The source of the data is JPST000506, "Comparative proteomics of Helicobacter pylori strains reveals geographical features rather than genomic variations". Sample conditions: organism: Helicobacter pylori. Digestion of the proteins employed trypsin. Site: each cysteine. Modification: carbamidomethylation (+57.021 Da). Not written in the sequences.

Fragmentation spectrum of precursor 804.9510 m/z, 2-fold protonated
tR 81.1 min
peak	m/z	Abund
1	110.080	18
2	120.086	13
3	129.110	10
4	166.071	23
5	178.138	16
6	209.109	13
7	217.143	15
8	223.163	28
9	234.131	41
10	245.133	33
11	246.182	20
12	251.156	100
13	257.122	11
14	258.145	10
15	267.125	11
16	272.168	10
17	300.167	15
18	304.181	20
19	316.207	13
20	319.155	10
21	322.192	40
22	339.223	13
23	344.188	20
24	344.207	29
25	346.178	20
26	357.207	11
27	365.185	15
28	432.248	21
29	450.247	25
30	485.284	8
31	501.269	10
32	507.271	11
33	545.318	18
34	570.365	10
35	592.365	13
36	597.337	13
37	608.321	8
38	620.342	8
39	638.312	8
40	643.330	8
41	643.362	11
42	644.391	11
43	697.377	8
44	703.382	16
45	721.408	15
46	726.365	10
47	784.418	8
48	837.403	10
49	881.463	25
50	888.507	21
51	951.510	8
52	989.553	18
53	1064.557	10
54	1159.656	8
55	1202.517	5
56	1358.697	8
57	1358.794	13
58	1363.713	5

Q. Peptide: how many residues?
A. Number of residues: 15.

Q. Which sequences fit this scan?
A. LHAQGITPFVIGEVK - confident, 99%

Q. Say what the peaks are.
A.
246.182 y2
432.248 y4
545.318 y5
644.391 y6
888.507 y8
989.553 y9
1159.656 y11
1358.794 y13
251.156 b2
322.192 b3
450.247 b4
507.271 b5
620.342 b6
721.408 b7
1064.557 b10
1363.713 b13
357.207 y3-H2O
304.181 b3-H2O
703.382 b7-H2O
223.163 a2
257.122 AQG internal
346.178 TPF internal

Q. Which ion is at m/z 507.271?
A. Peak m/z 507.271 -> b5: the first 5 residues (LHAQG), charge 1+.

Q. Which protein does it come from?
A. Phospho-sugar mutase (AA973_05785, A0A1A9H9J3, Helicobacter pylori), residues 269 to 283; number of other genes with the same peptide: 34.

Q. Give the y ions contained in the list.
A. y2, y4, y5, y6, y8, y9, y11 and y13.

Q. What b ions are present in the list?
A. b2, b3, b4, b5, b6, b7, b10 and b13.